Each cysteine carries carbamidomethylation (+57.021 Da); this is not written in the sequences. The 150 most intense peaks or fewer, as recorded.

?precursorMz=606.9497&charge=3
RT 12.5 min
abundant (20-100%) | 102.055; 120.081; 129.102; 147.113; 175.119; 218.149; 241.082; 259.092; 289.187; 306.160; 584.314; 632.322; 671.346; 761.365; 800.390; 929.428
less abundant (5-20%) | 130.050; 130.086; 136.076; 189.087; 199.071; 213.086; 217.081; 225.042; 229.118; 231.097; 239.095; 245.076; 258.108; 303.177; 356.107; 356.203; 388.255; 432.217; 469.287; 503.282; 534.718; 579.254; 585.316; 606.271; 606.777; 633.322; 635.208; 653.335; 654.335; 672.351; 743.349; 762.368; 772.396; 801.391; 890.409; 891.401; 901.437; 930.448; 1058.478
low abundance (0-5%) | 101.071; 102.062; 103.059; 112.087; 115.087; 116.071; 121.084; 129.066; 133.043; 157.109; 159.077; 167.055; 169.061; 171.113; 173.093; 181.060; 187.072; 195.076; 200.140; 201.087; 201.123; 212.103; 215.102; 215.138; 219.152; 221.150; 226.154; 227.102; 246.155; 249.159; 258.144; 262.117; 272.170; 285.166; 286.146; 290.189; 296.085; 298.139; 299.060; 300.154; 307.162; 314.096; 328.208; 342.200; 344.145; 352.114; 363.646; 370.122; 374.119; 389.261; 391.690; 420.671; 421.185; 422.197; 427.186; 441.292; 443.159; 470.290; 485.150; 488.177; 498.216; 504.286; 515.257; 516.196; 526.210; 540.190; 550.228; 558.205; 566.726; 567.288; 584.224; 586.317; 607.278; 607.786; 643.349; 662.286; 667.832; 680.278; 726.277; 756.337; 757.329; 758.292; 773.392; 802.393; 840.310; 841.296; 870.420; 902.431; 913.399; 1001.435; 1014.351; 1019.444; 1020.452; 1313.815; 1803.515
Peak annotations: y1 at 147.113, y2 at 218.149, y3 at 289.187, y4 at 388.255, y5 at 503.282, y6 at 632.322, y7 at 761.365, y8 at 890.409, y9 at 1019.444, b2 at 285.166, b3 at 356.203, b4 at 469.287, b5 at 584.314, b6 at 671.346, b7 at 800.390, b8 at 929.428, b9 at 1058.478, y1-H2O at 129.102, y1-NH3 at 130.086, y2-H2O at 200.140, y2-NH3 at 201.123, y7-H2O at 743.349, y9-H2O at 1001.435, b5-NH3 at 567.288, b6-H2O at 653.335, b7-H2O++ at 391.690, a3 at 328.208, a4 at 441.292, a6 at 643.349, a7 at 772.396, a8 at 901.437, internal ALD at 300.154, internal EDV at 344.145, internal EED-H2O at 356.107, internal EED at 374.119, imm(Q) at 101.071, imm(E) at 102.055, imm(R-NH3) at 112.087, imm(E) iso1 at 103.059, y2 iso1 at 219.152, y3 iso1 at 290.189, y4 iso1 at 389.261, b4 iso1 at 470.290, y5 iso1 at 504.286, b5 iso1 at 585.316, b5 iso2 at 586.317, y6 iso1 at 633.322, b6-H2O iso1 at 654.335, b6 iso1 at 672.351, y7 iso1 at 762.368, b7 iso1 at 801.391, b7 iso2 at 802.393, y9 iso1 at 1020.452
Match: RQALDSEEEEEDVAAK
Posterior probability: 0.99
PTMs: none
Elemental formula: C73H119N21O33
Bond coverage: 14 of 15
Source protein: Reticulophagy regulator 2 (RETREG2, Q8NC44)
Position in protein: 380-395
Precursor neutral mass: 1817.827 Da

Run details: Species: Homo sapiens. The sample: run type: fraction series; material: post-mortem brain tissue; clinical group: dementia; fraction: ERLIC fraction 16. Fragmentation used: HCD.